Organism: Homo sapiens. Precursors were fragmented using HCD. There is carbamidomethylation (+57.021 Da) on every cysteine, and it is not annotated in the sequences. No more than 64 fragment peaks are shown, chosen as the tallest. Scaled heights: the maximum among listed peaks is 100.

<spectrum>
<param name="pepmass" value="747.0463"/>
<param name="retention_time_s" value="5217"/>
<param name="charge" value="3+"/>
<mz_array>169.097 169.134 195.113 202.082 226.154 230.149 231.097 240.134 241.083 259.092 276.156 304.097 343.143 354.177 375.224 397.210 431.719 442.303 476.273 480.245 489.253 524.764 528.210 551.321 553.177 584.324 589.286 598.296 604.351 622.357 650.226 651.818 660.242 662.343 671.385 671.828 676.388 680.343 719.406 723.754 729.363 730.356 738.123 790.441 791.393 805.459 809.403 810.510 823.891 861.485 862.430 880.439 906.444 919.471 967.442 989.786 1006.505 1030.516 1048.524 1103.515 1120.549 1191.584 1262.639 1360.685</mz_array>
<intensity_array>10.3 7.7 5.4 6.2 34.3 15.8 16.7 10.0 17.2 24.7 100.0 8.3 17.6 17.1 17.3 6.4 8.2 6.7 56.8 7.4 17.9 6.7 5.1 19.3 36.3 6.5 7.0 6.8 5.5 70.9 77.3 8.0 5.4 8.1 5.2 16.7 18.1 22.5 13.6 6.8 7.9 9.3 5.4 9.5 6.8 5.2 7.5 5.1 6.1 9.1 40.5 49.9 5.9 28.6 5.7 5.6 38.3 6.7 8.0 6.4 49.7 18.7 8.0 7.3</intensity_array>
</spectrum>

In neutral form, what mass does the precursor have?
The neutral mass is 2238.117 Da, from (m/z − 1.00728) × 3.

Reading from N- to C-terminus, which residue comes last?
That is glutamate (E).

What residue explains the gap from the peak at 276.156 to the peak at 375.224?
Measured gap 99.068 versus residue mass 99.068: a match to valine (V).

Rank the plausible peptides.
EEPKPVEAPAANSDQTVTVKE
P(correct): 0.99
Other contenders: none

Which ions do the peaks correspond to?
276.156 y2 | 375.224 y3 | 476.273 y4 | 676.388 y6 | 919.471 y8 | 1006.505 y9 | 1120.549 y10 | 1191.584 y11 | 680.343 y13²⁺ | 259.092 b2 | 809.403 b7 | 880.439 b8 | 489.253 b9²⁺ | 1048.524 b10 | 524.764 b10²⁺ | 1103.515 y10-NH3 | 671.828 y13-NH3²⁺ | 241.083 b2-H2O | 662.343 b6-H2O | 791.393 b7-H2O | 862.430 b8-H2O | 431.719 b8-H2O²⁺ | 480.245 b9-H2O²⁺ | 1030.516 b10-H2O | 651.818 b13-H2O²⁺ | 823.891 b16-H2O²⁺ | 231.097 a2 | 169.097 int AP | 202.082 int NS | 226.154 int PK | 240.134 int APA | 354.177 int PAAN | 397.210 int PVEA | 551.321 int PKPVE | 622.357 int PKPVEA

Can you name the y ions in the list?
y2, y3, y4, y6, y8, y9, y10, y11 and y13.

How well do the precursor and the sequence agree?
From the calculated m/z, 747.0411, an error of +6.9 ppm follows.